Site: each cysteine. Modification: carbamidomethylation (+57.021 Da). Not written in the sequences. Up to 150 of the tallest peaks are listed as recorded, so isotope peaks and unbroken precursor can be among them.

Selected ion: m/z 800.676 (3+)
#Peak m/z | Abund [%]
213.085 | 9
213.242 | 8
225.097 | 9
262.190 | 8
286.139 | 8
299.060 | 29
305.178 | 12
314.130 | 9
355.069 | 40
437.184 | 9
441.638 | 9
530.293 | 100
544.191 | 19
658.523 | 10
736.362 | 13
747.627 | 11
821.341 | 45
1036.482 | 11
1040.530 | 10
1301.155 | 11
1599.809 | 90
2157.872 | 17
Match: HSPDPDTAPDTDDYDDLPQTGK
Probability: 90%
Could also be: nothing close
Modifications: none
Chemical formula: C100H146N26O43
Intensity explained: 43%
Cleavages seen: 6 of 21
Source protein: Six-hairpin glycosidase (Fjoh_4086, A5FCH4)
Position in protein: 582-603
Species: Flavobacterium johnsoniae
Order not shown by the fragments: H1-S2, P3-D4, P5-A8, P9-D13, Y14-L17, P18-Q19, T20-K22
Labelled peaks:
  305.178 y3
  530.293 y5
  1036.482 y9
  225.097 b2
  437.184 b4
  821.341 b8
  2157.872 y20-H2O
  213.085 internal-PD

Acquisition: The sample was obtained from Flavobacterium johnsoniae. Sample details: strain: CJ1827 (streptomycin-resistant derivative of ATCC 17061); material: cell lysate; medium: Casitone Yeast Extract (CYE); extract: anti-GFP co-immunoprecipitation after DSSO cross-linking. Digest: trypsin. Mass spectrometer used: Q Exactive Plus. Note that fragments of known charge are reported as if singly charged.